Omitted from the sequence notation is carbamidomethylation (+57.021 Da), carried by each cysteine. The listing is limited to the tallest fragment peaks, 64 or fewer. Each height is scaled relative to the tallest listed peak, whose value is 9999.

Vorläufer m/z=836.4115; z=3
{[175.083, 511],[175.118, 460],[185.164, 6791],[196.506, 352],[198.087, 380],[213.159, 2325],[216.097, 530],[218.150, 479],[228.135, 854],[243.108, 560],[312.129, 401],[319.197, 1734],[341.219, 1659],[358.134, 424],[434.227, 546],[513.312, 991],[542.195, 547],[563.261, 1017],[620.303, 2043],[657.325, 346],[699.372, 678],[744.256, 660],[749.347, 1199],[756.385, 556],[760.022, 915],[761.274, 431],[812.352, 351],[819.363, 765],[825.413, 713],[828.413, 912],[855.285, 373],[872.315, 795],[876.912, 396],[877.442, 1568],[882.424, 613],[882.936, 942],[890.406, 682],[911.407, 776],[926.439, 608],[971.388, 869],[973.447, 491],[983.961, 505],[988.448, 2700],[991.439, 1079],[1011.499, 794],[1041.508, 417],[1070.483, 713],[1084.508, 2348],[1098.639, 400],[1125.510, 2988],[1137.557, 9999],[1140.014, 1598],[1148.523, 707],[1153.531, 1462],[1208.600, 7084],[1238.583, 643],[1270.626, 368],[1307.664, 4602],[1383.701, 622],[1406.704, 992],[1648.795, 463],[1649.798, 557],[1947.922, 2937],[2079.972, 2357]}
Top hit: LVQSNW[+15.9949]DNQVVAPYKEWDTAK, 0.70
Neutral mass: 2506.213 Da
Assignments:
mz,ion
185.164,a2
198.087,int(QS-H2O)
213.159,b2
216.097,int(QS)
218.150,y2
228.135,int(VQ)
243.108,int(NQ)
319.197,y3
341.219,b3
358.134,int(DNQ)
434.227,y4
620.303,y5
749.347,y6
819.363,int(PYKEWD)
877.442,y7
882.424,y15^2
973.447,b8
1137.557,y9
1208.600,y10
1307.664,y11
1947.922,y16-H2O
2079.972,y17

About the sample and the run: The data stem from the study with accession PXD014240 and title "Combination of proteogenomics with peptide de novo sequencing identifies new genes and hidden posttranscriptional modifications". Species of origin: Sordaria macrospora. Sample conditions: strain: R19027 (wild type); genotype: wild type; genome: PRJNA391581; material: mycelium; time: 7 days; medium: BMM liquid medium; method: trypsin digestion, pH 8. Proteins were proteolysed with trypsin.